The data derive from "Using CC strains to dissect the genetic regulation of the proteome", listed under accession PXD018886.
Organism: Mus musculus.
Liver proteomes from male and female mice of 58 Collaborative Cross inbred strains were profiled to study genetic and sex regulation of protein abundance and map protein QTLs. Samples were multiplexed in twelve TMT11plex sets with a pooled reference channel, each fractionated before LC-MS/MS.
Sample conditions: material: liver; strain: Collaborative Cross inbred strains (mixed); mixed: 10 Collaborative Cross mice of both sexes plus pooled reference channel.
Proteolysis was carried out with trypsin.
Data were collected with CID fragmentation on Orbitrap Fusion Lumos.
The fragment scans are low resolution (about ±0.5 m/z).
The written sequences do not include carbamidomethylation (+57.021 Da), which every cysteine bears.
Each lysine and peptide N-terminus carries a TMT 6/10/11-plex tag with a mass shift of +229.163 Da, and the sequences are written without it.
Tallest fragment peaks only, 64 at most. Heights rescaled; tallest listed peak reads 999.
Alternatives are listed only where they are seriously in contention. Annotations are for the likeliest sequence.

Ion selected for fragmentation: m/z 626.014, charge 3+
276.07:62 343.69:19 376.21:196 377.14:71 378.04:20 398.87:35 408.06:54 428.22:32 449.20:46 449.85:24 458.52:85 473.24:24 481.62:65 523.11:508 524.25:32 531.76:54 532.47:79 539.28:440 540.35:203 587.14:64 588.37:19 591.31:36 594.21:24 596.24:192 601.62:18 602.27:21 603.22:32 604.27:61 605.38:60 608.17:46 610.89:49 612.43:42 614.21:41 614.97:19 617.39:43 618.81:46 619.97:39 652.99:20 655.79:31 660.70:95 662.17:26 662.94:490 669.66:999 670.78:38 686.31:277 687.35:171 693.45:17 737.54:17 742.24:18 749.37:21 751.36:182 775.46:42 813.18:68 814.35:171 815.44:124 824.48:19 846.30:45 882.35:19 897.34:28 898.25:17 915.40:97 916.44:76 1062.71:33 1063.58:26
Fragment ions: 376.21 y1, 377.14 y1 M+1, 449.20 b7-H2O^2, 458.52 b7^2, 539.28 y2, 540.35 y2 M+1, 596.24 b9^2, 604.27 b4, 660.70 b10-H2O^2 or b10-NH3^2, 669.66 b10^2, 686.31 y3, 751.36 b11^2 or y11-NH3^2, 814.35 y4 or b6, 915.40 b7
Best hit: EGTSPITFQFYK
Probability: 99%
Mods: only the fixed ones; Calculated mass: 1875.0184 Da; Bond coverage: 5 of 11; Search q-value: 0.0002; Taxon: Mus musculus; Residues whose order the peaks leave open: E1-S4, P5-T7, F8-Q9